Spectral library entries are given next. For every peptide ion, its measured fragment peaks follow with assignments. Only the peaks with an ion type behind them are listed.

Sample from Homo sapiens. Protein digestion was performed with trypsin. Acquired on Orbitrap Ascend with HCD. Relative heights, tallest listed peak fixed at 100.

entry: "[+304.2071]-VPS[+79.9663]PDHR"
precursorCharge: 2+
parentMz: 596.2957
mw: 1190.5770
peakList:
  - [919.496, 2, "b6-H3PO4+"]
  - [880.413, 6, "b5+"]
  - [788.308, 3, "y6+"]
  - [782.436, 23, "b5-H3PO4+"]
  - [690.331, 18, "y6-H3PO4+"]
  - [587.291, 2, "precursor-H2O++"]
  - [570.357, 20, "b3-H3PO4+"]
  - [547.307, 100, "precursor-H3PO4++"]
  - [524.257, 19, "y4+"]
  - [506.247, 2, "y4-H2O+"]
  - [460.251, 1, "b6-H3PO4++"]
  - [404.282, 54, "b1+"]
  - [376.287, 9, "a1+"]
  - [312.177, 95, "y2+"]
  - [305.213, 4, "intact tag"]
  - [295.151, 3, "y2-NH3+"]
  - [294.167, 5, "y2-H2O+"]
  - [175.119, 19, "y1+"]
  - [158.092, 2, "y1-NH3+"]
  - [157.108, 2, "y1-H2O+"]
Estimated confidence: high

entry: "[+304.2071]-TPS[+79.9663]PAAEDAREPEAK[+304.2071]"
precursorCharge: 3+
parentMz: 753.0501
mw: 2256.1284
peakList:
  - [1753.906, 2, "y14-H3PO4+"]
  - [1587.829, 2, "y12+"]
  - [1153.510, 3, "b8+"]
  - [1104.633, 4, "y7+"]
  - [1055.533, 7, "b8-H3PO4+"]
  - [926.443, 3, "y14++"]
  - [877.453, 25, "y14-H3PO4++"]
  - [794.418, 36, "y12++"]
  - [748.453, 11, "y4+"]
  - [747.046, 8, "precursor-H2O+++"]
  - [720.391, 100, "precursor-H3PO4+++"]
  - [710.374, 2, "y10++"]
  - [706.360, 2, "b11-H3PO4++"]
  - [610.334, 4, "y8++"]
  - [572.337, 19, "b3-H3PO4+"]
  - [552.820, 36, "y7++"]
  - [522.357, 5, "y2+"]
  - [451.320, 4, "y1+"]
  - [406.262, 28, "b1+"]
  - [378.267, 4, "a1+"]
  - [305.214, 4, "intact tag"]
Estimated confidence: high

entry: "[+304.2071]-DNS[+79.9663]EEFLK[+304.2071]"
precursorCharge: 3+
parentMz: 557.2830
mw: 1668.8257
peakList:
  - [1106.436, 6, "b6+"]
  - [1078.440, 2, "a6+"]
  - [1008.458, 11, "b6-H3PO4+"]
  - [959.367, 38, "b5+"]
  - [931.373, 3, "a5+"]
  - [861.390, 48, "b5-H3PO4+"]
  - [840.515, 2, "y4+"]
  - [830.324, 5, "b4+"]
  - [822.507, 2, "y4-H2O+"]
  - [732.348, 28, "b4-H3PO4+"]
  - [711.472, 17, "y3+"]
  - [603.306, 11, "b3-H3PO4+"]
  - [564.404, 54, "y2+"]
  - [534.284, 12, "b2+"]
  - [516.273, 1, "b2-H2O+"]
  - [451.320, 100, "y1+"]
  - [420.241, 10, "b1+"]
  - [356.240, 2, "y3++"]
  - [305.213, 3, "intact tag"]
  - [282.706, 4, "y2++"]
  - [261.159, 1, "internal FL"]
  - [233.164, 13, "internal FL-CO"]
  - [120.081, 83, "immonium F"]
Estimated confidence: high

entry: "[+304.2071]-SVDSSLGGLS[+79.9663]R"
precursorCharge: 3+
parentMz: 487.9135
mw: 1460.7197
peakList:
  - [780.404, 27, "b5+"]
  - [762.394, 37, "b5-H2O+"]
  - [758.414, 2, "y8-H3PO4+"]
  - [752.411, 5, "a5+"]
  - [693.373, 12, "b4+"]
  - [682.325, 3, "y6+"]
  - [675.363, 15, "b4-H2O+"]
  - [671.383, 5, "y7-H3PO4+"]
  - [665.379, 1, "a4+"]
  - [606.341, 24, "b3+"]
  - [584.350, 16, "y6-H3PO4+"]
  - [569.243, 17, "y5+"]
  - [512.222, 3, "y4+"]
  - [491.314, 17, "b2+"]
  - [473.303, 3, "b2-H2O+"]
  - [471.266, 100, "y5-H3PO4+"]
  - [463.320, 2, "a2+"]
  - [414.245, 17, "y4-H3PO4+"]
  - [392.246, 14, "b1+"]
  - [357.224, 2, "y3-H3PO4+"]
  - [305.215, 2, "intact tag"]
  - [292.679, 2, "y6-H3PO4++"]
  - [244.140, 4, "y2-H3PO4+"]
  - [215.103, 1, "internal VD"]
  - [201.123, 1, "internal SL"]
  - [175.118, 4, "y1+"]
  - [173.128, 7, "internal SL-CO"]
  - [171.113, 1, "internal LG"]
  - [158.092, 1, "y1-NH3+"]
Estimated confidence: high

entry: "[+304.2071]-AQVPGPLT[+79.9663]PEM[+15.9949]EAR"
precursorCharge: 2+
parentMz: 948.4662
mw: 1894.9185
peakList:
  - [1293.552, 11, "y11+"]
  - [1229.554, 9, "y11-CH4SO+"]
  - [1195.576, 39, "y11-H3PO4+"]
  - [1131.578, 66, "b8-NH3+"]
  - [1050.626, 31, "b8-H3PO4+"]
  - [967.589, 7, "b7+"]
  - [916.467, 24, "precursor-CH4SO++"]
  - [899.477, 76, "precursor-H3PO4++"]
  - [831.366, 4, "y7-H3PO4+"]
  - [757.451, 11, "b5+"]
  - [748.328, 52, "y6+"]
  - [730.319, 5, "y6-H2O+"]
  - [684.331, 65, "y6-CH4SO+"]
  - [603.379, 100, "b3+"]
  - [598.294, 4, "y11-H3PO4++"]
  - [575.384, 27, "a3+"]
  - [522.234, 6, "y4+"]
  - [504.310, 74, "b2+"]
  - [476.315, 6, "a2+"]
  - [458.235, 8, "y4-CH4SO+"]
  - [376.251, 29, "b1+"]
  - [375.198, 4, "y3+"]
  - [348.256, 7, "a1+"]
  - [305.213, 6, "intact tag"]
  - [246.156, 15, "y2+"]
  - [175.119, 11, "y1+"]
  - [158.092, 3, "y1-NH3+"]
Estimated confidence: high

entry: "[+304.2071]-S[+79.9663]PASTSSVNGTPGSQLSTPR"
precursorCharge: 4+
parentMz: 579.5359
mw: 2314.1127
peakList:
  - [1214.611, 7, "y12+"]
  - [1100.569, 5, "y11+"]
  - [984.436, 9, "b7-H2O+"]
  - [942.499, 100, "y9+"]
  - [925.478, 6, "y9-NH3+"]
  - [924.489, 10, "y9-H2O+"]
  - [845.447, 27, "y8+"]
  - [788.425, 14, "y7+"]
  - [709.324, 20, "b4-H2O+"]
  - [701.393, 13, "y6+"]
  - [640.303, 32, "b3+"]
  - [629.357, 4, "b4-H3PO4+"]
  - [612.309, 6, "a3+"]
  - [573.335, 35, "y5+"]
  - [542.326, 18, "b3-H3PO4+"]
  - [472.213, 10, "b1+"]
  - [471.753, 44, "y9++"]
  - [471.289, 10, "b2-H3PO4+"]
  - [463.244, 4, "y9-NH3++"]
  - [462.748, 8, "y9-H2O++"]
  - [460.251, 43, "y4+"]
  - [373.218, 8, "y3+"]
  - [370.172, 10, "internal NGTP"]
  - [342.195, 4, "y6-H2O++"]
  - [273.120, 4, "internal NGT"]
  - [272.171, 13, "y2+"]
  - [256.129, 4, "internal PAS"]
  - [255.145, 9, "y2-NH3+"]
  - [255.108, 4, "internal NGT-H2O"]
  - [242.113, 7, "internal PGS"]
  - [224.103, 5, "internal PGS-H2O"]
  - [214.118, 5, "internal VN"]
  - [189.087, 4, "internal ST"]
  - [175.119, 7, "y1+"]
  - [172.071, 4, "internal NG"]
  - [171.076, 11, "internal ST-H2O"]
  - [161.092, 5, "internal ST-CO"]
  - [155.081, 10, "internal PG"]
Estimated confidence: high